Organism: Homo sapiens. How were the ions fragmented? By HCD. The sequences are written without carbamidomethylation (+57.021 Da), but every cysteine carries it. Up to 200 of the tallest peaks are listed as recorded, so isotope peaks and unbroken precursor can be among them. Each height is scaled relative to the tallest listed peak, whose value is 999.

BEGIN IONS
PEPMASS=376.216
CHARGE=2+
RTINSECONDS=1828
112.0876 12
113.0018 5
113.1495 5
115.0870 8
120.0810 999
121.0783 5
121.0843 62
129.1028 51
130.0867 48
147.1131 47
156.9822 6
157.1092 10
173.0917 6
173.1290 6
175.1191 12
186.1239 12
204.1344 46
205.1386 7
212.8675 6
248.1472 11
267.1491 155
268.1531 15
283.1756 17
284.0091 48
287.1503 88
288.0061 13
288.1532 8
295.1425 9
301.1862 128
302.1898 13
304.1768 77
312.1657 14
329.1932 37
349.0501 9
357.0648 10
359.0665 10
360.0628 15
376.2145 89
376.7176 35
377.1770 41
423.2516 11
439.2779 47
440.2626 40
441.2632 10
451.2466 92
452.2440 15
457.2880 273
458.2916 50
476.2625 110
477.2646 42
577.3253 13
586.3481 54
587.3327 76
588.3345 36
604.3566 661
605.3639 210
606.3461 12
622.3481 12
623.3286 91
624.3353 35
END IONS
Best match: FFRPGK (confidence 0.99)
Modified residues: none; Chemical formula: C37H54N10O7; Theoretical neutral mass: 750.4177 Da; Explained intensity: 81%; Bond coverage: 5 of 5; Protein match: Unconventional myosin-VI (MYO6, Q9UM54); Precursor neutral mass: 750.417 Da; Stretches of unproven order: none
Annotated peaks: 120.0810 [imm F]; 604.3566 [y5]; 457.2880 [y4]; 605.3639 [y5 13C]; 267.1491 [a2]; 301.1862 [y3]; 451.2466 [b3]; 376.2145 [precursor(2+)]; 304.1768 [internal FR]; 587.3327 [y5-NH3]; 121.0843 [imm F 13C]; 129.1028 [y1-H2O]; 458.2916 [y4 13C]; 130.0867 [y1-NH3]; 439.2779 [y4-H2O]; 147.1131 [y1]; 204.1344 [y2]; 440.2626 [y4-NH3]; 588.3345 [y5-NH3 13C]; 376.7176 [precursor(2+) 13C]; 283.1756 [y3-H2O]; 268.1531 [a2 13C]; 302.1898 [y3 13C]; 186.1239 [y2-H2O]; 112.0876 [imm R-NH3]; 423.2516 [a3]; 441.2632 [y4-NH3 13C]; 295.1425 [b2]; 205.1386 [y2 13C]